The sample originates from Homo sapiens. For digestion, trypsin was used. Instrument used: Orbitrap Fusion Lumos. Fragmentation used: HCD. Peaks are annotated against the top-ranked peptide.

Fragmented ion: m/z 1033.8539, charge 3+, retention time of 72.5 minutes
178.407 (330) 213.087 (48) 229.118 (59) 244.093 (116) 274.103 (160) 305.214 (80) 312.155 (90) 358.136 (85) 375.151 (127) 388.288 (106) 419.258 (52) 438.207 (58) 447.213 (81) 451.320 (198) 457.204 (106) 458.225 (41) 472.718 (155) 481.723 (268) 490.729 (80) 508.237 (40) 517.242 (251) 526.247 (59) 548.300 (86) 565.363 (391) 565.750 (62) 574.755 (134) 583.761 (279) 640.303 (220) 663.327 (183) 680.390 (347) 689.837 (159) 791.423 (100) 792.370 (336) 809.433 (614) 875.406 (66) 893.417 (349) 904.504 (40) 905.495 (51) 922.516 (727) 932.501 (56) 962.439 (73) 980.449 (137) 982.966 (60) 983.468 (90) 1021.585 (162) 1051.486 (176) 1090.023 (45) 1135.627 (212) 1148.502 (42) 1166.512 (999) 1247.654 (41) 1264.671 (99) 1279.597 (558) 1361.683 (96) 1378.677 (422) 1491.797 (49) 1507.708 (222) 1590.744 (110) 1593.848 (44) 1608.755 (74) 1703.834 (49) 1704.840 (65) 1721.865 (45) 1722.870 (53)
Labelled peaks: [(1166.512, "b8"), (922.516, "y5"), (809.433, "y4"), (1279.597, "b9"), (1378.677, "b10"), (565.363, "y2"), (893.417, "b5"), (680.390, "y3"), (792.370, "b4"), (1507.708, "b11"), (1135.627, "y7"), (451.320, "y1"), (663.327, "b3"), (1051.486, "b7"), (1021.585, "y6"), (274.103, "internal SAD"), (980.449, "b6"), (375.151, "internal TSAD"), (244.093, "internal NE"), (1590.744, "b12-H2O"), (457.204, "internal NENV"), (791.423, "y4-H2O"), (1264.671, "y8"), (1361.683, "y9-NH3"), (548.300, "b2"), (358.136, "internal NEN"), (305.214, "whole tag"), (1608.755, "b12"), (962.439, "b6-H2O"), (875.406, "b5-H2O"), (1704.840, "b13-H2O M+1"), (229.118, "internal DL"), (419.258, "b1"), (905.495, "y5-NH3"), (1491.797, "y10"), (1703.834, "b13-H2O"), (1148.502, "b8-H2O"), (1247.654, "y8-NH3"), (458.225, "internal ETIN"), (904.504, "y5-H2O")]
Peptide: [+304.2071]-NEDETSADLVETINENVIEDNK[+304.2071] - 0.99
Chemical formula: C117[13C]14H213N29[15N]4O52
Calculated monoisotopic mass: 3098.5388 Da
Mass error: +0.3 ppm
Cleavages seen: 20 of 21
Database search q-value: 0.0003
Taxon: Homo sapiens
Stretches of unproven order: I13-N14